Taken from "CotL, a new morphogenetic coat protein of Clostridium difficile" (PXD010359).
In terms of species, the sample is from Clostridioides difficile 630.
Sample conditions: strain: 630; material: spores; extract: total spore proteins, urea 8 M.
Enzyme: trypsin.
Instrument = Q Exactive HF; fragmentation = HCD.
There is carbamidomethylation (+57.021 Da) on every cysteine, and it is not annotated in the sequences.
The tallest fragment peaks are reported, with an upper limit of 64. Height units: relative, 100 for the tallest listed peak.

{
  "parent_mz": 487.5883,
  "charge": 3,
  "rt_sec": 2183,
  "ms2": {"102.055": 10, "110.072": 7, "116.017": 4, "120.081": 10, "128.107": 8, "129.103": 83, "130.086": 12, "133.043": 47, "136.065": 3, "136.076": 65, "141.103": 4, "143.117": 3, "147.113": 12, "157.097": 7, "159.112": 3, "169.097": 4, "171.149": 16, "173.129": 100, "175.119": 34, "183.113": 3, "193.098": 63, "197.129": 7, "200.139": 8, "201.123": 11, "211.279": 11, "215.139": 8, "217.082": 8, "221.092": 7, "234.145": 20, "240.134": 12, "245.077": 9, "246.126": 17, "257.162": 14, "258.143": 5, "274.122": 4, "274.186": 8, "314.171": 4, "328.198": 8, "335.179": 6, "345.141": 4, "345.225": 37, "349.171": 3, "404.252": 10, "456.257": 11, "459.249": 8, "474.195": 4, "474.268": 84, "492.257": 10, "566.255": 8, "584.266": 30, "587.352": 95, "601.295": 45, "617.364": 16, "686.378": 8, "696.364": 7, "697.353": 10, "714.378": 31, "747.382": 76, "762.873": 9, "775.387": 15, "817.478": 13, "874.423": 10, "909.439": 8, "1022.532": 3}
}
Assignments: 175.119 is y1, 274.186 is y2, 345.225 is y3, 474.268 is y4, 587.352 is y5, 747.382 is y6, 257.162 is b2, 601.295 is b5, 714.378 is b6, 328.198 is y3-NH3, 456.257 is y4-H2O, 240.134 is b2-NH3, 120.081 is b2-H2O²⁺, 584.266 is b5-NH3, 696.364 is b6-H2O, 697.353 is b6-NH3, 246.126 is internal IC-CO, 274.122 is internal IC, 314.171 is internal IEA, 345.141 is internal TEN, 102.055 is Imm-E, 133.043 is Imm-C(cam)
Top hit: KQTENICIEAVR [0.99]
PTMs: only the fixed ones
Formula: C60H105N19O21S
Monoisotopic mass: 1459.7453 Da
Mass error: -1.5 ppm
Share of listed intensity explained: 49%
Backbone bonds with an ion: 8 of 11
Protein's organism: Clostridioides difficile
Observed mass: 1459.743 Da
Order not shown by the fragments: K1-Q2, T3-N5